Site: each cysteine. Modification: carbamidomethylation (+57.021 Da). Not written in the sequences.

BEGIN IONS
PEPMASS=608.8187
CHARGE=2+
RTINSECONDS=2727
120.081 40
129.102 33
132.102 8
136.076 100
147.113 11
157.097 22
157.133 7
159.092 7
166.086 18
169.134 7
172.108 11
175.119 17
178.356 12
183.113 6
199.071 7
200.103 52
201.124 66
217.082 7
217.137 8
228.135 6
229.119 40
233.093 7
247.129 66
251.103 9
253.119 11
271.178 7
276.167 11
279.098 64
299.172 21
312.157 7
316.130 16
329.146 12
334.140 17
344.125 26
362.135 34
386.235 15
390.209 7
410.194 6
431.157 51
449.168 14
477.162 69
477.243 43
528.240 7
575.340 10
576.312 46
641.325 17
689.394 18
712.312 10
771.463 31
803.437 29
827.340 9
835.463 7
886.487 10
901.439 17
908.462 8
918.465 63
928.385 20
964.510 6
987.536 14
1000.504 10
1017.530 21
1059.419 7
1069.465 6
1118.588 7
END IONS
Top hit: [Carbamyl]-GVVDNLVSNTR
Assignment confidence: 85%
PTMs: carbamylation on the N-terminus
Elemental formula: C49H85N17O19
Monoisotopic mass: 1215.6208 Da
Intensity explained: 30%
Bond coverage: 9 of 10
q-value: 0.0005
Measured neutral mass: 1215.623 Da
Peak assignments: 172.108 = a2, 175.119 = y1, 200.103 = b2, 271.178 = a3, 276.167 = y2, 299.172 = b3, 329.146 = VDN internal, 390.209 = y3, 477.243 = y4, 528.240 = b5, 576.312 = y5, 641.325 = b6, 689.394 = y6, 803.437 = y7, 901.439 = y8-NH3, 918.465 = y8, 1000.504 = y9-NH3, 1017.530 = y9

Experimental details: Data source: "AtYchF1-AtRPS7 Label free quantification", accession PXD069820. Sample organism: Arabidopsis thaliana. Recorded for this sample: material: whole seedlings; time: 11 days old. Proteins were subjected to digestion with trypsin. Instrument: Orbitrap Fusion Lumos; fragmentation: HCD.